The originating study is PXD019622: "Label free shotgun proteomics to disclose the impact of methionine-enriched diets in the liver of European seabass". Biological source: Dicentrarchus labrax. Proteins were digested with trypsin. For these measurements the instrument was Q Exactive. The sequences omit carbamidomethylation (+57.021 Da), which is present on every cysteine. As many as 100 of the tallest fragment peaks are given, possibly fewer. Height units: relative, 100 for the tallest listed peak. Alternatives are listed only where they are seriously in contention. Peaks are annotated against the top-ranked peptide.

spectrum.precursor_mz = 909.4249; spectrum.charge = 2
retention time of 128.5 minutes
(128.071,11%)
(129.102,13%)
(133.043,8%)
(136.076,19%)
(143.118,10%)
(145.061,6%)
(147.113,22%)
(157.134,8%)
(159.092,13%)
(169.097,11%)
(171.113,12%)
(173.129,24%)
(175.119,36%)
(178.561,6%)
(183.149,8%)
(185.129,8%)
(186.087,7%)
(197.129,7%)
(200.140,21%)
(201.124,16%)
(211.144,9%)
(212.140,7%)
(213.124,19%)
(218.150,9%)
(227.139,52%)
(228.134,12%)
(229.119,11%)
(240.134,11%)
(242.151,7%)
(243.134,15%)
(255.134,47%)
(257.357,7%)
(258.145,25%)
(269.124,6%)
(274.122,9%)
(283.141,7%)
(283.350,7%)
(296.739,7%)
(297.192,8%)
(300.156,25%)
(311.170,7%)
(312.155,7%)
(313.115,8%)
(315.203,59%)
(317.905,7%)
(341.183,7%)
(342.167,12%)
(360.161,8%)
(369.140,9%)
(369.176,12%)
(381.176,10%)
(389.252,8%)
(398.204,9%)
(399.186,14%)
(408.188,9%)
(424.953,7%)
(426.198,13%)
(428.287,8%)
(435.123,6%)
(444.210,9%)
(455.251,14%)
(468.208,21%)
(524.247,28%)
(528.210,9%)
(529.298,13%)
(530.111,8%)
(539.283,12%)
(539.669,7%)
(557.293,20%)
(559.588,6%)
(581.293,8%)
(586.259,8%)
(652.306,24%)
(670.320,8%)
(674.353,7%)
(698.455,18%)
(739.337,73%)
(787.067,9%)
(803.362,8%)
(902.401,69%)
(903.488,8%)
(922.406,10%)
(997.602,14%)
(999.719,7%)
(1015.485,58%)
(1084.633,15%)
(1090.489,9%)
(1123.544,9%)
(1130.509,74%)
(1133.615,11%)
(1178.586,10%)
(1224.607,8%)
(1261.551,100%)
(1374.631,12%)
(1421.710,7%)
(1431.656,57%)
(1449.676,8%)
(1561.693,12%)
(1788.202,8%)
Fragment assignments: 1261.551 is y(10); 1130.509 is y(9); 739.337 is y(6); 902.401 is y(7); 1015.485 is y(8); 1431.656 is y(12); 175.119 is y(1); 524.247 is y(4); 258.145 is b(3); 300.156 is int. GLE; 652.306 is y(5); 557.293 is b(6); 136.076 is imm. Y; 201.124 is int. DL-CO; 243.134 is int. LE; 529.298 is a(6); 426.198 is b(5)-H2O; 539.283 is b(6)-H2O; 1374.631 is y(11); 171.113 is int. GL; 369.176 is b(4)-H2O; 229.119 is int. DL; 240.134 is b(3)-H2O; 143.118 is int. GL-CO; 444.210 is b(5); 670.320 is b(7)-H2O; 360.161 is int. LMD; 803.362 is b(8); 186.087 is int. QG; 145.061 is b(2)
Proposed peptide: SGLEGLMDLYSQGYER (99%)
Chemical formula: C78H120N20O28S | Monoisotopic mass: 1816.8302 Da | Intensity explained: 49% | Cleavages seen: 12 of 15 | Protein's organism: Dicentrarchus labrax